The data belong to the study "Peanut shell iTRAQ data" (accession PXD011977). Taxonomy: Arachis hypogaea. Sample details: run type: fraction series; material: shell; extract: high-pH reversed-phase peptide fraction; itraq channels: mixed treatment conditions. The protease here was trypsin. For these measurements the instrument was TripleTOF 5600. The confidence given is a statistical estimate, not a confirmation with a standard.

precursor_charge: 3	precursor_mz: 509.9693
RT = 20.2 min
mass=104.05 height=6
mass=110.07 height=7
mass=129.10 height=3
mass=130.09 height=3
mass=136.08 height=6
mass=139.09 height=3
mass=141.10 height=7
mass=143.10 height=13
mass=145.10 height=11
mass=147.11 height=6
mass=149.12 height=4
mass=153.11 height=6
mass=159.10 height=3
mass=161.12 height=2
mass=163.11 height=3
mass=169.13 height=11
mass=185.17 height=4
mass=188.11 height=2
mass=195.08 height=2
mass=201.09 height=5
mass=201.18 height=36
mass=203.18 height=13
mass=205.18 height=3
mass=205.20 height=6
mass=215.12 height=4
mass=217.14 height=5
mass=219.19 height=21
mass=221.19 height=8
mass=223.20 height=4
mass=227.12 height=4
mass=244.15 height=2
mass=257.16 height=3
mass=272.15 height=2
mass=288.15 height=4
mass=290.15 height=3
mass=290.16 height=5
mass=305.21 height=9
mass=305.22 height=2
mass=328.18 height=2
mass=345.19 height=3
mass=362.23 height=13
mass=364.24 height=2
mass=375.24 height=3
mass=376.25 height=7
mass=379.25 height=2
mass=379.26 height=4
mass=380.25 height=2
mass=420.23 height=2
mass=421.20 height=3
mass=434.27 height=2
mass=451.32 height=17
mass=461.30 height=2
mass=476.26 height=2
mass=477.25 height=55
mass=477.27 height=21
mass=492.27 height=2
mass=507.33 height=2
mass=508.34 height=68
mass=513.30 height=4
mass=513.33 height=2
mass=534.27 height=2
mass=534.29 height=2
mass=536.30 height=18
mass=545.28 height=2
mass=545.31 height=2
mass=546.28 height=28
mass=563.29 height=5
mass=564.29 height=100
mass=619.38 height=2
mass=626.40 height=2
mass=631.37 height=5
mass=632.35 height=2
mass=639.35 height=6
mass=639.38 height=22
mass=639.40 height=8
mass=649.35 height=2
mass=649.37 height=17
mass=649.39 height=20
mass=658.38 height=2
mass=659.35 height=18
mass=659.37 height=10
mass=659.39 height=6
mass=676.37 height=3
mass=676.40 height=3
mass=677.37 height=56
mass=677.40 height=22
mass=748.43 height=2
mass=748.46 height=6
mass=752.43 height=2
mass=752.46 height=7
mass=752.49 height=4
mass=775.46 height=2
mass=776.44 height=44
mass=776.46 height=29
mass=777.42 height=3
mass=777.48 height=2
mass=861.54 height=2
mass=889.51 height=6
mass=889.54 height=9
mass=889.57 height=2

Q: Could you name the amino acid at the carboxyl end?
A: Lysine, symbol K.

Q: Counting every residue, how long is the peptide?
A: It has 9 residues.

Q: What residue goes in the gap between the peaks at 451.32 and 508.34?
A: The gap comes to 57.02. The residue that fits is glycine (G), residue mass 57.02.

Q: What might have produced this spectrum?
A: [+304.2054]-GDSIVLMGK[+304.2054] 99%

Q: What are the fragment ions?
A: {"imm. M": 104.05, "whole tag": 305.21, "b1+": 362.23, "y1+": 451.32, "b2+": 477.25, "y2+": 508.34, "a3+": 536.30, "b3-H2O+": 546.28, "b3+": 564.29, "y3+": 639.38, "b4-H2O+": 659.37, "b4+": 677.37, "y4+": 752.46, "b5+": 776.44, "a6+": 861.54, "b6+": 889.54}